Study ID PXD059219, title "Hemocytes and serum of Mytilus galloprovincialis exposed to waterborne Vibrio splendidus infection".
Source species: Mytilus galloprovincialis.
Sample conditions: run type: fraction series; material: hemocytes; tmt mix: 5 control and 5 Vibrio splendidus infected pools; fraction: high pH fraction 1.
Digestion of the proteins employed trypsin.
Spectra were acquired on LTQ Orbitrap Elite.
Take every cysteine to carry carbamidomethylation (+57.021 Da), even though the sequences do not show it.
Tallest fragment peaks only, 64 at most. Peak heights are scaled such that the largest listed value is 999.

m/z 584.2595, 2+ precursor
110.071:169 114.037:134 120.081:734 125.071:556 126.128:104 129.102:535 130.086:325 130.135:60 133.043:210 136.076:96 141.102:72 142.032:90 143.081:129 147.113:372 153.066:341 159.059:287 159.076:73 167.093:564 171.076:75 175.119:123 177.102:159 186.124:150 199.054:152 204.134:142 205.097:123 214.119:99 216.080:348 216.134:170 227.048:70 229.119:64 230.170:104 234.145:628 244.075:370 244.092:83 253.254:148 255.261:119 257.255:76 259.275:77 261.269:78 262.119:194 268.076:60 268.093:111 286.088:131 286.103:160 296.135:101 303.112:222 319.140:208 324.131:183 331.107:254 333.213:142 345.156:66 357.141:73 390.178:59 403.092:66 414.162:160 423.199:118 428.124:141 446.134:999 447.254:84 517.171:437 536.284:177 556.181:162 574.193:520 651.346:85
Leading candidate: (+26.02)-CGSDAGFNVSK
Match confidence: 90%
PTMs: an acetaldehyde adduct on the N-terminus
Calculated monoisotopic mass: 1166.5026 Da
Error: +1.6 ppm
Intensity explained: 62%
Bonds covered: 9 of 10
Source protein: Uncharacterized protein (MGAL_10B009236, A0A8B6CCQ9)
Position in protein: 73-83
Protein's organism: Mytilus galloprovincialis
Precursor neutral mass: 1166.504 Da
Order taken from the database: C1-G2
Peak labels: b(4) at 446.134, immonium F at 120.081, y(2) at 234.145, y(1)-H2O at 129.102, b(6) at 574.193, b(5) at 517.171, y(1) at 147.113, b(2) at 244.075, a(2) at 216.080, y(1)-NH3 at 130.086, a(1) at 159.059, b(3) at 331.107, a(3) at 303.112, immonium C(cam) at 133.043, int GFN at 319.140, int FN at 262.119, y(2)-H2O at 216.134, b(6)-H2O at 556.181, int GF-CO at 177.102, int NV-CO at 186.124, y(3) at 333.213, b(4)-H2O at 428.124, int GF at 205.097, int NV at 214.119, y(6) at 651.346, y(4) at 447.254, int DAG at 244.092, int AGFN at 390.178